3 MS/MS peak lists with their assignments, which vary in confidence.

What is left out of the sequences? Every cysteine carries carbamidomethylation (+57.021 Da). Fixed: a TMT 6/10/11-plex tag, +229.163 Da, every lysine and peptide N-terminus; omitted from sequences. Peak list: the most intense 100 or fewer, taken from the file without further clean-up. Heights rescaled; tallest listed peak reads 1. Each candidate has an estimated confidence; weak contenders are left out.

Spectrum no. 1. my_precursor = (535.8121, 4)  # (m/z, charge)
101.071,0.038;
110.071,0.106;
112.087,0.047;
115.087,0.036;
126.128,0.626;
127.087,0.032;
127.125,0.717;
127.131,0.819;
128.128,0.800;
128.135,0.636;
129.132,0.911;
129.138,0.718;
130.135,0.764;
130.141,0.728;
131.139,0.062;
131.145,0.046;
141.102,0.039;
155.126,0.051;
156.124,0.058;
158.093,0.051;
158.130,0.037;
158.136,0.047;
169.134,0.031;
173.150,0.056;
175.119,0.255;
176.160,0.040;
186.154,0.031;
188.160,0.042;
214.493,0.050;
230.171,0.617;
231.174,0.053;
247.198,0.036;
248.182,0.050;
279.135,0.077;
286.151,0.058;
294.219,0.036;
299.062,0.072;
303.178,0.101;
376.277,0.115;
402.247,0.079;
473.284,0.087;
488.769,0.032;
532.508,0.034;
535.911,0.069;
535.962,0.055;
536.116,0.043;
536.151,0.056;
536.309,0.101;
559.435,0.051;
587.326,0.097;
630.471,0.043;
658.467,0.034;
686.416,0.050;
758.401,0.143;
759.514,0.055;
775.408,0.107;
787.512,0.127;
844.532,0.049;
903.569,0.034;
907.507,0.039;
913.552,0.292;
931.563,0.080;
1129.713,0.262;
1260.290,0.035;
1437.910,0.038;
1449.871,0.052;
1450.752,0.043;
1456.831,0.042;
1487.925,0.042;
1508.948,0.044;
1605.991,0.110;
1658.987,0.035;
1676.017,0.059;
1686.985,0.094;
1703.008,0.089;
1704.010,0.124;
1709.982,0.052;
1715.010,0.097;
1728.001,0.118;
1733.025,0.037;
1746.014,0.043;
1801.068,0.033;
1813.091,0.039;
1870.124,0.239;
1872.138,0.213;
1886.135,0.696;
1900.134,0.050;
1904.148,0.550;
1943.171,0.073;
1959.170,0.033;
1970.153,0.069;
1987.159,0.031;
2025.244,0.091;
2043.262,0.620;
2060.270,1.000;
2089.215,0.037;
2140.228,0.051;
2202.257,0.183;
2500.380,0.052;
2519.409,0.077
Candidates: no peptide assigned

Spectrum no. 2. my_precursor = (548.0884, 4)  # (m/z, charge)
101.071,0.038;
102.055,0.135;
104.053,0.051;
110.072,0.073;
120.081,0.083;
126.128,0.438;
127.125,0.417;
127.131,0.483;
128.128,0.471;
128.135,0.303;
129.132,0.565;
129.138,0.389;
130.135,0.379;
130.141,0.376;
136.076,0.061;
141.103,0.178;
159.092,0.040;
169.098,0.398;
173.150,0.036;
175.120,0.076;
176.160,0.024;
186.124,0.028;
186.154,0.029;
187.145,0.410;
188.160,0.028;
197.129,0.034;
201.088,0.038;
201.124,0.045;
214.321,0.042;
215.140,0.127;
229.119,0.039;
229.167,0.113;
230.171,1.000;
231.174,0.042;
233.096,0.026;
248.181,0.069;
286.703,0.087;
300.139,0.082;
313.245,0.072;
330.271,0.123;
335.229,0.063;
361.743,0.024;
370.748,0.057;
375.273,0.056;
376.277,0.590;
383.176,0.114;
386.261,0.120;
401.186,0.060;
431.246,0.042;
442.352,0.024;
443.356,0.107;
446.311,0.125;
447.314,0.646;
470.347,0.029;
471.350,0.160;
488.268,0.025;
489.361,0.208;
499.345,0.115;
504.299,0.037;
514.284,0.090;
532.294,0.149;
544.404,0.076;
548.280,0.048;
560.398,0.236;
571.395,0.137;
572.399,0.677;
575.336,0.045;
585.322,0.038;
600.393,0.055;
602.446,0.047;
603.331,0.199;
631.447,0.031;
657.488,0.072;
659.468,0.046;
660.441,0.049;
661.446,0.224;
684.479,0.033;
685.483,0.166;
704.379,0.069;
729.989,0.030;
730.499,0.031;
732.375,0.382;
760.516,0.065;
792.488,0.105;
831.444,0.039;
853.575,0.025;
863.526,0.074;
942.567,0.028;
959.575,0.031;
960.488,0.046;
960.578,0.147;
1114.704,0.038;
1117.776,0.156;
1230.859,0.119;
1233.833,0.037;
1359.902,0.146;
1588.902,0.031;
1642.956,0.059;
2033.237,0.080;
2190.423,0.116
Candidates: no reliable match

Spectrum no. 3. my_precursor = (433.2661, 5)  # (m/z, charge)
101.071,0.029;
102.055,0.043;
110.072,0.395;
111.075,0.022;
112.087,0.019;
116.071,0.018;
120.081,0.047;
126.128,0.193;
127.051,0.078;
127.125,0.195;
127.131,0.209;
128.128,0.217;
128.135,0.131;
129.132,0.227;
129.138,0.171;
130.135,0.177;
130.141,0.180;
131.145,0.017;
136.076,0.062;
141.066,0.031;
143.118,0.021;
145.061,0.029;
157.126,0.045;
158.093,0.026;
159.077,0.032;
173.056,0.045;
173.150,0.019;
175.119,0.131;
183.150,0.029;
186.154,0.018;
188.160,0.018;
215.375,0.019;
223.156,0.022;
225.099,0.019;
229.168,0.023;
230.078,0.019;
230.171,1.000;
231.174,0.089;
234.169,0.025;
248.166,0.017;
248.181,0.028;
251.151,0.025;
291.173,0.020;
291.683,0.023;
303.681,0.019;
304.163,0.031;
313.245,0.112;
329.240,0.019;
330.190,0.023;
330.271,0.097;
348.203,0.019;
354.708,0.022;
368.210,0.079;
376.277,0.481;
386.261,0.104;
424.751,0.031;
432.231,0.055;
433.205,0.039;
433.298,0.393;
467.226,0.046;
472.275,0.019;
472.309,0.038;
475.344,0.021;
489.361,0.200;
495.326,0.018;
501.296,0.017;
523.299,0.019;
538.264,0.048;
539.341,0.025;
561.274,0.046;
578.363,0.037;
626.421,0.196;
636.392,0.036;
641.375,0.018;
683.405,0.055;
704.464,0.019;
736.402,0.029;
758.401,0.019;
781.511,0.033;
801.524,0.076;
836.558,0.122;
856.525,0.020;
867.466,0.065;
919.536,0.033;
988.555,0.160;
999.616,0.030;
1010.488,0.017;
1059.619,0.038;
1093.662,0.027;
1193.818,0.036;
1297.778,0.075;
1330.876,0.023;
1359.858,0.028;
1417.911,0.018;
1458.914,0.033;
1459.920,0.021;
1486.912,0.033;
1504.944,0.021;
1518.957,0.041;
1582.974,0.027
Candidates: no reliable match

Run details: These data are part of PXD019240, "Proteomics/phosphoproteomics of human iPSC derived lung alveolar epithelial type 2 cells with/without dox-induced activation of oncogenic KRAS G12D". The origin of the sample is Homo sapiens. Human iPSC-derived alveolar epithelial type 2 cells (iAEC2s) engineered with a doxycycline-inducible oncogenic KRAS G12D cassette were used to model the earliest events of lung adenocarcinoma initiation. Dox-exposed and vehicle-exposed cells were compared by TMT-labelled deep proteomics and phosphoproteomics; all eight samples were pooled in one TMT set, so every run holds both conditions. Proteins were digested with trypsin. Recorded on Q Exactive HF-X. Fragment m/z values are singly charged equivalents where a charge could be assigned, and as recorded otherwise.